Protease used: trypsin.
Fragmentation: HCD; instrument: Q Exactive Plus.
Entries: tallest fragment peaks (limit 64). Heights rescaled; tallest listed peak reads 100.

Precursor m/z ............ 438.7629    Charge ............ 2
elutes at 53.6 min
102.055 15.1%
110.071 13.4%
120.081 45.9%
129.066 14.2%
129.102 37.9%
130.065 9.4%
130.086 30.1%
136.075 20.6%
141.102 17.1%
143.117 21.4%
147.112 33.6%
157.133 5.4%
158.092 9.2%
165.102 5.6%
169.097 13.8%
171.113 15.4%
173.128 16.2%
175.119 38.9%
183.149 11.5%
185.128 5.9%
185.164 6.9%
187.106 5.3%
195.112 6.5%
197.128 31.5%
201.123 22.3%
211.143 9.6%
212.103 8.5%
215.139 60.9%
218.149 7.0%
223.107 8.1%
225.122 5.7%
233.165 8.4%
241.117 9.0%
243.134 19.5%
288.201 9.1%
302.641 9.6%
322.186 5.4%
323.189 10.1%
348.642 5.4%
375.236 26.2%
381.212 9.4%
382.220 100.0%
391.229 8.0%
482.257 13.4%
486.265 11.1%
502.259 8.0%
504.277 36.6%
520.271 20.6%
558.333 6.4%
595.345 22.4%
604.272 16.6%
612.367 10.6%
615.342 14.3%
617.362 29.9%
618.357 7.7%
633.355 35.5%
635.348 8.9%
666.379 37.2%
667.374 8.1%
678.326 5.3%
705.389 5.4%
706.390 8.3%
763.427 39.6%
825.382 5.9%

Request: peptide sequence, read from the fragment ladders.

Converting the precursor at m/z 438.7629 (2+) to neutral mass gives 875.511 Da.

y ions, from the C-terminus, starting at water plus a proton (19.018):
y1 147.112: +128.094 = K
y2 218.149: +71.037 = A
y3 381.212: +163.063 = Y
y4 482.257: +101.045 = T
y5 595.345: +113.088 = L/I
y6 666.379: +71.034 = A
y7 763.427: +97.048 = P
MH+ - last y ion: 113.09 = L/I

The spectrum is assigned to LPALTYAK, calculated mass 875.512 Da. The mass differences alone cannot distinguish L from I.

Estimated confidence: 99%
Annotated peaks:
129.102 y1-H2O
130.086 y1-NH3
136.075 immonium Y
147.112 y1
183.149 a2
201.123 y2-NH3
211.143 b2
218.149 y2
381.212 y3
382.220 y7²⁺
482.257 y4
595.345 y5
666.379 y6
763.427 y7